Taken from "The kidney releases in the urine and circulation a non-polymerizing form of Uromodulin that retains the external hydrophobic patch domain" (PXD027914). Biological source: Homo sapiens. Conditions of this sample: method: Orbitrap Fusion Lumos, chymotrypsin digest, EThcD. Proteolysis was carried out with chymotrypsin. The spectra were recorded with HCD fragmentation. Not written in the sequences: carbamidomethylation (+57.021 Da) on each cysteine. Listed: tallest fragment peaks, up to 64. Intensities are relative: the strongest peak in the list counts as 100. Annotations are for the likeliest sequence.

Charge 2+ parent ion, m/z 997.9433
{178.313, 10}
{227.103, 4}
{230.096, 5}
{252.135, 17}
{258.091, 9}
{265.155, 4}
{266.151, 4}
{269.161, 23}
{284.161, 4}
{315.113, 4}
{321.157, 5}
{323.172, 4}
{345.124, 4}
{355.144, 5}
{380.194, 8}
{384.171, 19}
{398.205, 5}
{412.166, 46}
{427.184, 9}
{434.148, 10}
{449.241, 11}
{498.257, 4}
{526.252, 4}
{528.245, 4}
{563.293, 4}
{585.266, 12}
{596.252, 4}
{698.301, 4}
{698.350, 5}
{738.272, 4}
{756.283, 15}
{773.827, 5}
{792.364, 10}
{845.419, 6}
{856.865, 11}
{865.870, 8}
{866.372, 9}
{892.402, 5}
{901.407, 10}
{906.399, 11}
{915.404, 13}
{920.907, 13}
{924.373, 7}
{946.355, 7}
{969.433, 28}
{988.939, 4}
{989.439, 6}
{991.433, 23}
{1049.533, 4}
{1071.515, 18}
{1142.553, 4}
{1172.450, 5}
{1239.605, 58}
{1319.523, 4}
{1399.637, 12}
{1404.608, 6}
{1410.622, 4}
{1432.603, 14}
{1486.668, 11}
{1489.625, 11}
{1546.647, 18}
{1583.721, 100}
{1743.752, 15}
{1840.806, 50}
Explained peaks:
265.155	y2 +VF
449.241	y4 +PS
1071.515	y10
1142.553	y11 +A
1239.605	y12 +P
1399.637	y13 +C
1486.668	y14 +S
1583.721	y15 +P
1743.752	y16 +C
1840.806	y17 +P
252.135	b3 +GPP
412.166	b4 +C
596.252	b6 +PS
756.283	b7 +C
924.373	b9 +PA
1172.450	b11 +PE[+21.9819]
1319.523	b12 +F
1432.603	b13 +L
1489.625	b14 +G
1546.647	b15 +G
738.272	b7-H2O
384.171	a4
1404.608	a13
988.939	precursor-H2O^2+
989.439	precursor-NH3^2+
230.096	int PC-CO
258.091	int PC
266.151	int PAP
284.161	int PSV
345.124	int CPS
355.144	int PPC
Proposed peptide: GPPCPSCPAPEFLGGPSVF + a sodium ion in place of a proton (+21.982 Da) (site open) (confidence 90%)
Protein match: Immunoglobulin heavy constant gamma 4 (IGHG4, P01861); Residues: 103-121